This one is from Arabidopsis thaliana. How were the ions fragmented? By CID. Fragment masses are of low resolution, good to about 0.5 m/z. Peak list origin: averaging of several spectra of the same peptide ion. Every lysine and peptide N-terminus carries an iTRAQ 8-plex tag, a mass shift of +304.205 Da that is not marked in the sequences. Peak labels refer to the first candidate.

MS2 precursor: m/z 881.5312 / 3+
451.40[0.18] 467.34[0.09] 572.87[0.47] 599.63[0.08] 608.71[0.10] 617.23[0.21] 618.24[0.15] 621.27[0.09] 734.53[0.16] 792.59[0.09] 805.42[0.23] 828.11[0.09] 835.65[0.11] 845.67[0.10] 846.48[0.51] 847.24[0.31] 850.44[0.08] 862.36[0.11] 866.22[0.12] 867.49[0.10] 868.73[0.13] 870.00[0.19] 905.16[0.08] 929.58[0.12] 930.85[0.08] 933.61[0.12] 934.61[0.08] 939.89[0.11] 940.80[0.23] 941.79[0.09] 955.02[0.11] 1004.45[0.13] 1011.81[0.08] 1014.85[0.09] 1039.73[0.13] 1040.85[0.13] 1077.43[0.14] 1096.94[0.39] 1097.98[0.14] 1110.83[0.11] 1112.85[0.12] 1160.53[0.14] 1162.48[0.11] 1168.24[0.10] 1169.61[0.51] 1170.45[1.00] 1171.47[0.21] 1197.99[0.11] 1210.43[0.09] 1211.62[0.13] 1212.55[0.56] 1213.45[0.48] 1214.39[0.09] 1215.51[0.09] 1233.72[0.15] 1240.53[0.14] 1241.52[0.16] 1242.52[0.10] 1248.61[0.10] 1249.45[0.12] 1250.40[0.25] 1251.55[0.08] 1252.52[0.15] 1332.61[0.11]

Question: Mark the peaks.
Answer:
m/z 451.40: y1 +K
m/z 940.80: y3 +GK
m/z 1039.73: y4 +V
m/z 1110.83: y5 +A
m/z 1197.99: y6 +S
m/z 599.63: y6^2
m/z 1011.81: y16^2
m/z 1077.43: y17^2 +M
m/z 1112.85: y18^2 +A
m/z 734.53: b4
m/z 933.61: b7 +AGA
m/z 1233.72: b11
m/z 1096.94: b18^2
m/z 572.87: b10-18^2
m/z 934.61: b7 isotope
m/z 941.79: y3 isotope

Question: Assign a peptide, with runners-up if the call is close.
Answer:
* NAMLAGAATGAVLSAVGKK, secure, 99%

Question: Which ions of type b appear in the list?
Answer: b4, b7, b11 and b18.

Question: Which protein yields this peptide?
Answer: Outer envelope pore protein 16-1, chloroplastic (OEP161, Q9ZV24), residues 102 to 120.

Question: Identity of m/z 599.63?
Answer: The signal at m/z 599.63 is annotated y6^2: the last 6 residues (SAVGKK), charge 2+.

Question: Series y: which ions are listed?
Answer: y1, y3, y4, y5, y6, y16, y17 and y18.